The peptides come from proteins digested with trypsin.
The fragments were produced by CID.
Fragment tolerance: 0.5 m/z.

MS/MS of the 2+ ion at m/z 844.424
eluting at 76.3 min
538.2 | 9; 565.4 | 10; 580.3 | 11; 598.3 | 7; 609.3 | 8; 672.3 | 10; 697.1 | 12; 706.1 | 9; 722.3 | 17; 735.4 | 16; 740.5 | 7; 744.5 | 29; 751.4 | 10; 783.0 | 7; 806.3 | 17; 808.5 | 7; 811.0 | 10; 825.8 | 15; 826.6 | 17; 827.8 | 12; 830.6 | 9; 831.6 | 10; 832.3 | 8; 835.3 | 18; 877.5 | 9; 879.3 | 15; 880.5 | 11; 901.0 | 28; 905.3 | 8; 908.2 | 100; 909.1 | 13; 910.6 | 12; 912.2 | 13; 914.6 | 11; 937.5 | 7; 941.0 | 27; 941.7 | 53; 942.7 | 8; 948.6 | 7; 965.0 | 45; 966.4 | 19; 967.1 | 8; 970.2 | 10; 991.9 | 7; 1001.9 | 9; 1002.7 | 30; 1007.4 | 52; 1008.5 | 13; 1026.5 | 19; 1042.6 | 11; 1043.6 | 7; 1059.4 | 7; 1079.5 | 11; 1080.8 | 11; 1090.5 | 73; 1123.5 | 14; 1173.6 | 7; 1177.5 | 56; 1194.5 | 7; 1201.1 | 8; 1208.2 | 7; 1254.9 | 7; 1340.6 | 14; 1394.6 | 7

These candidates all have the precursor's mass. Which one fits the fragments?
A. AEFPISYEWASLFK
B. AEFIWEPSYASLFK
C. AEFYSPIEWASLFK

AEFYSPIEWASLFK, option C. Totals of matched b and y ions: 11 for A, 8 for B and 13 for C.

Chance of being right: 99%
Annotated peaks:
- 565.4: y5
- 751.4: y6
- 1090.5: y9
- 1177.5: y10
- 1340.6: y11
- 744.5: y12++
- 598.3: b5
- 808.5: b7
- 937.5: b8
- 1123.5: b9
- 1194.5: b10
- 1394.6: b12
- 580.3: b5-H2O
- 835.3: precursor-H2O++